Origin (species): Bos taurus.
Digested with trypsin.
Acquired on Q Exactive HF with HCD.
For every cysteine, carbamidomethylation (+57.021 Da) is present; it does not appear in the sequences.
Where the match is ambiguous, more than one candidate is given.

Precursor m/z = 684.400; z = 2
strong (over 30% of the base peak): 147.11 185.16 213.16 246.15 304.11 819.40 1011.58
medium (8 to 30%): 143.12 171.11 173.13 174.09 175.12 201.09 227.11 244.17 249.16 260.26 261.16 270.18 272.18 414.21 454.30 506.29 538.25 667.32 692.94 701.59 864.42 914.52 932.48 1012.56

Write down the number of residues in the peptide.
13 residues in total.

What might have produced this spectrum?
VLGSPPYTVPLPK, 0.99

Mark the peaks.
147.11 [y1] | 185.16 [a2] | 213.16 [b2] | 244.17 [y2] | 270.18 [b3] | 454.30 [y4] | 506.29 [y9++] | 914.52 [y8] | 1011.58 [y9]